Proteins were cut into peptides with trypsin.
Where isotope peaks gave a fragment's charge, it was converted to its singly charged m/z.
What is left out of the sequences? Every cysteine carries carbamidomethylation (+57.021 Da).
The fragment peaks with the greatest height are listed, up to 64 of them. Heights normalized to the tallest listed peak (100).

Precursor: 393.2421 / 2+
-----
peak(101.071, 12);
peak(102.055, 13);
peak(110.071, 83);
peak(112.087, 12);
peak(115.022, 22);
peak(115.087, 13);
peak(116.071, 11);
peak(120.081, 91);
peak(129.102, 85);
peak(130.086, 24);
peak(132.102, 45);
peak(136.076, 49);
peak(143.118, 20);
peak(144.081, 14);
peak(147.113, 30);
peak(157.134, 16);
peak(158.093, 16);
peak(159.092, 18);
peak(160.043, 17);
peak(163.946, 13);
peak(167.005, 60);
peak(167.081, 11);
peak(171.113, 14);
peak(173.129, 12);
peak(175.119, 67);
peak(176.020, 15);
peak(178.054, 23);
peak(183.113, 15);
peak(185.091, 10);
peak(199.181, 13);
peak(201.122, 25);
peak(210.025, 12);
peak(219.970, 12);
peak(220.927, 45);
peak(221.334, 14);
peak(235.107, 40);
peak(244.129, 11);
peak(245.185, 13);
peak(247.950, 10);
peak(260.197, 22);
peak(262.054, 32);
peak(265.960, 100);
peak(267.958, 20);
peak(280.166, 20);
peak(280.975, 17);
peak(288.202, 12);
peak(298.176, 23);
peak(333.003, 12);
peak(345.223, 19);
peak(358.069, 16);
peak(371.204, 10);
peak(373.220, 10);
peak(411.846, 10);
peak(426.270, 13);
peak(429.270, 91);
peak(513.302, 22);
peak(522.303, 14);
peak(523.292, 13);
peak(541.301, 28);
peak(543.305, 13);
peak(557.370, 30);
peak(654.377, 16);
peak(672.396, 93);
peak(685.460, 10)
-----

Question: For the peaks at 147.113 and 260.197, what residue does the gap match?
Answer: A residue mass of 113.084, that of leucine or isoleucine (L/I), matches the observed gap of 113.084.

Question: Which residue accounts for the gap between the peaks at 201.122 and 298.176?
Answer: The residue matching the gap of 97.054 is proline (P), residue mass 97.053.

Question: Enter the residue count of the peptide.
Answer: It has 7 residues.

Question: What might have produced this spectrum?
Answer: {"LSPIDIK": 0.90}

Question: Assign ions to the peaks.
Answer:
* 147.113 = y1
* 260.197 = y2
* 672.396 = y6
* 201.122 = b2
* 298.176 = b3
* 129.102 = y1-H2O
* 130.086 = y1-NH3
* 654.377 = y6-H2O
* 183.113 = b2-H2O
* 280.166 = b3-H2O
* 173.129 = a2

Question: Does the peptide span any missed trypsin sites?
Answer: None were missed.

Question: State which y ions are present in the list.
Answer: y1, y2 and y6.

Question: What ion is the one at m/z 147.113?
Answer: The peak at m/z 147.113 comes from y1, that is, the last residue (K), charge 1+.

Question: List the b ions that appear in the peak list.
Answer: b2 and b3.